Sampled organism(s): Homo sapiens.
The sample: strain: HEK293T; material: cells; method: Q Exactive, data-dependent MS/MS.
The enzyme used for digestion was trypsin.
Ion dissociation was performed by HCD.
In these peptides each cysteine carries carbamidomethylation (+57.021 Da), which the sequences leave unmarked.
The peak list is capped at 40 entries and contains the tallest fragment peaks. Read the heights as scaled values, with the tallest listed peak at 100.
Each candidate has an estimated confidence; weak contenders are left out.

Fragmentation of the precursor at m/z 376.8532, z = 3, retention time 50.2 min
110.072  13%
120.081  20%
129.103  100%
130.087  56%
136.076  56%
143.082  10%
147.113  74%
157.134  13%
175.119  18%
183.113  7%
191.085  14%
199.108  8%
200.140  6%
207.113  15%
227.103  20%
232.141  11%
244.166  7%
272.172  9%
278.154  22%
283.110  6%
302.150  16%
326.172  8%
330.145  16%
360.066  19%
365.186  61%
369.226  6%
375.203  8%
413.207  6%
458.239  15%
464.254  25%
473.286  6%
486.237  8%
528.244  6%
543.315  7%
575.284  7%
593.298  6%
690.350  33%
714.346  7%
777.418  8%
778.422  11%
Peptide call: M(ox)YKPEVSMK
Confidence in the match: almost certain
Formula: C49H81N11O15S2
Matched intensity: 65%
From protein: Protein diaphanous homolog 2 (DIAPH2, O60879)
Organism: Homo sapiens
Observed mass: 1127.538 Da
Order not shown by the fragments: M1-K3
Marked peaks: 129.10 = y1-H2O+; 130.09 = y1-NH3+; 136.08 = immonium Y; 147.11 = y1+; 199.11 = int. PE-CO; 227.10 = int. PE; 278.15 = y2+; 283.11 = a2+; 326.17 = int. PEV; 365.19 = y3+; 375.20 = b3-CH4SO+; 413.21 = int. PEVS; 464.25 = y4+; 575.28 = y5-H2O+; 593.30 = y5+; 690.35 = y6+